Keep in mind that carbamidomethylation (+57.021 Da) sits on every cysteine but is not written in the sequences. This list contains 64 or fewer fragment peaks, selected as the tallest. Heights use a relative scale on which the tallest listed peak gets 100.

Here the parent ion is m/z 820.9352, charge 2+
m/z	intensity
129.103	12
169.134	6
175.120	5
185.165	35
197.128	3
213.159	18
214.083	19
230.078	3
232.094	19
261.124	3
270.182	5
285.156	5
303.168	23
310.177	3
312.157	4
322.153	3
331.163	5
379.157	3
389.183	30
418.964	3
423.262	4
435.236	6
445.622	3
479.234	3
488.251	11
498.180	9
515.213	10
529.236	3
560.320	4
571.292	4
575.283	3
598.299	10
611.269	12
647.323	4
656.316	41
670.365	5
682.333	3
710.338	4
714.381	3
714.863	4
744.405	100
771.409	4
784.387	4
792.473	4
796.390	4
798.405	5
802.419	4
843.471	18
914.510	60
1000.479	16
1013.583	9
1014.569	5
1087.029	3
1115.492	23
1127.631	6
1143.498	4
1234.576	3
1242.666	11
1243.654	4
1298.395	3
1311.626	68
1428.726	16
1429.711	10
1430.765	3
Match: VIGEDNVAVPSHLYK
Confidence: 99%
PTMs: none; Calculated mass: 1639.8570 Da; Precursor mass error: -0.7 ppm; Explained intensity: 49%; From protein: Nuclease EXOG, mitochondrial (EXOG, Q9Y2C4); Protein positions: 216-230; Neutral mass: 1639.856 Da
Fragment matches: y6 at 744.41, y8 at 914.51, a2 at 185.17, y7 at 843.47, b2 at 213.16, y13 at 1428.73, b6-NH3 at 611.27, y1-H2O at 129.10, y11 at 1242.67, int(PSHLY) at 598.30, y9 at 1013.58, int(VP-CO) at 169.13, int(PSHL) at 435.24, y10 at 1127.63, int(NVA) at 285.16, b3 at 270.18, b8 at 798.41, b7-NH3 at 710.34, y4 at 560.32, y13(2+) at 714.86, y14(2+) at 771.41, y3 at 423.26, int(DN) at 230.08, int(VP) at 197.13, y2 at 310.18, int(PSH) at 322.15

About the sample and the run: Sample species: Homo sapiens. Fragmentation | HCD.